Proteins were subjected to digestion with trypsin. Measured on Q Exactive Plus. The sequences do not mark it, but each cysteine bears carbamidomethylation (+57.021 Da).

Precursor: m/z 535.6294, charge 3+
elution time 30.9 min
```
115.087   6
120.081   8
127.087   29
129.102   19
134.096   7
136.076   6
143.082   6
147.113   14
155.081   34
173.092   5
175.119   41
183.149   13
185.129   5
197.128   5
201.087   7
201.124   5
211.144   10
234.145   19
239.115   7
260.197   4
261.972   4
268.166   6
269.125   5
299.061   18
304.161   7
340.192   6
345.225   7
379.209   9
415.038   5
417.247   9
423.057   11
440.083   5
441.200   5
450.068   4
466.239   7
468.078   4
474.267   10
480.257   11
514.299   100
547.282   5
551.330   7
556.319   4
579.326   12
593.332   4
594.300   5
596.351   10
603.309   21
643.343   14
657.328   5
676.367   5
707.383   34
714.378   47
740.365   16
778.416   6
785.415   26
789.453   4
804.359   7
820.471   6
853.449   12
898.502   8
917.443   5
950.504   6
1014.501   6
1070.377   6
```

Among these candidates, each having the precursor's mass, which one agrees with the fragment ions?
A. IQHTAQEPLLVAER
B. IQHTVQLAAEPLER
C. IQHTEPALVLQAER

Candidate B: IQHTVQLAAEPLER.

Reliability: 0.99
Peak identities:
115.087 → internal AA-CO
143.082 → internal AA
173.092 → internal AE-CO
175.119 → y1
183.149 → internal PL-CO
185.129 → internal LA
201.087 → internal AE
201.124 → internal TV
211.144 → internal PL
239.115 → internal HT
304.161 → y2
379.209 → b3
417.247 → y3
466.239 → internal QHTV
480.257 → b4
514.299 → y4
551.330 → a5
579.326 → b5
643.343 → y5
707.383 → b6
714.378 → y6
785.415 → y7
820.471 → b7
898.502 → y8
Likely also present: GPLM(ox)M(ox)YISK (2+), giving y1 147.113, b2 155.081, y2 234.145, b3 268.166, y5 657.328, y6 804.359, y7 917.443, y8 1014.501